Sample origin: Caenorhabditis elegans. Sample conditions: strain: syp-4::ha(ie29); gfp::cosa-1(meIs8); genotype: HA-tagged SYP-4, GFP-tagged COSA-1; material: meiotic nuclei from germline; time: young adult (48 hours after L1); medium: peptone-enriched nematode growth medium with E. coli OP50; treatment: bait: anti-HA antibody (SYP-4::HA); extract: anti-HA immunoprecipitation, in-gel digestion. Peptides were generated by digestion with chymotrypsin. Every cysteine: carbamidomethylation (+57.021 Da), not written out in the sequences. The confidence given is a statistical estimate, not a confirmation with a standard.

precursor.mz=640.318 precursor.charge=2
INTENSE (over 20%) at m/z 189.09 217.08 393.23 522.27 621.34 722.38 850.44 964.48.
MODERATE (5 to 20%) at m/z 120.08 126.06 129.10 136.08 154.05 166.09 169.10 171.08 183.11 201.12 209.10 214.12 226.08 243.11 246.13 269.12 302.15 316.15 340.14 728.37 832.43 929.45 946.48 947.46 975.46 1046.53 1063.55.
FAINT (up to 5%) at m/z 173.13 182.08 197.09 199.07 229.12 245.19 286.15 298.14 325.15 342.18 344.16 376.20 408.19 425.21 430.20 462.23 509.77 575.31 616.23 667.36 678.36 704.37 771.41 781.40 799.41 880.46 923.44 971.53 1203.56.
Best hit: SEVNQTVERAF - 0.99
Chemical formula: C54H86N16O20; Protein: Matrin-type domain-containing protein (prp-9, Q22469); Protein positions: 213-223; Organism: Caenorhabditis elegans; Neutral mass: 1278.621 Da
Peak annotations: 217.08 b2+, 722.38 y6+, 964.48 y8+, 189.09 a2+, 621.34 y5+, 850.44 y7+, 522.27 y4+, 393.23 y3+, 1063.55 y9+, 947.46 y8-NH3+, 832.43 y7-H2O+, 316.15 b3+, 120.08 Imm-F, 214.12 int. VN, 166.09 y1+, 243.11 int. NQ, 201.12 int. TV, 1046.53 y9-NH3+, 946.48 y8-H2O+, 183.11 int. TV-H2O, 342.18 int. VNQ, 376.20 y3-NH3+, 298.14 b3-H2O+, 173.13 int. TV-CO, 199.07 b2-H2O+, 704.37 y6-H2O+, 430.20 b4+, 286.15 int. ER, 229.12 int. EV, 344.16 int. NQT